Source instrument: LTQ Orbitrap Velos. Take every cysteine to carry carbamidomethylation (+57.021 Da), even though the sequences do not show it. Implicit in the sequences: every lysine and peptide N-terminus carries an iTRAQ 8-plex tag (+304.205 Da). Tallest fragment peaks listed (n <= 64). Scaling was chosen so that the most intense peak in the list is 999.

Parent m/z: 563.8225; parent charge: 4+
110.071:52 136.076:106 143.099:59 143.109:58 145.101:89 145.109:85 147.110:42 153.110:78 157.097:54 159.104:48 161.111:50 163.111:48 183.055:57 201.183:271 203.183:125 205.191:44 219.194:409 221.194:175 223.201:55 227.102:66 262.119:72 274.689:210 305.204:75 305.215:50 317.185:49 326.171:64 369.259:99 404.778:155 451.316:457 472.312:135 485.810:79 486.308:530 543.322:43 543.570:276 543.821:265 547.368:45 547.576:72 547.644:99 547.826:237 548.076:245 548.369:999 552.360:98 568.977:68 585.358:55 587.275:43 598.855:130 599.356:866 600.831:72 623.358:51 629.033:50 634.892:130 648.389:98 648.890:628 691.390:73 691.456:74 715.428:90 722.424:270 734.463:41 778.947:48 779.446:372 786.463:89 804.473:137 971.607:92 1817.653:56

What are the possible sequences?
KAYPEVFNM[Oxidation]PK [0.99]

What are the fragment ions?
immonium Y 136.076
internal-PE 227.102
internal-FN 262.119
y2 2+ 274.689
cleaved tag 305.215
internal-PEV 326.171
b1 2+ 369.259
b2 2+ 404.778
y1 451.316
b3 2+ 486.308
p-CH4SO 4+ 547.826
p-CH4SO 4+ iso1 548.076
y2 548.369
internal-PEVFN 587.275
b5 2+ 599.356
b6 2+ 648.890
b7 2+ 722.424
b8 2+ 779.446
b3 971.607

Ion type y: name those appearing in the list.
y1 and y2.

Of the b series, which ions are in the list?
b1, b2, b3, b5, b6, b7 and b8.

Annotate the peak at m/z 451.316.
m/z 451.316 represents y1, namely the last residue (K), charge 1+.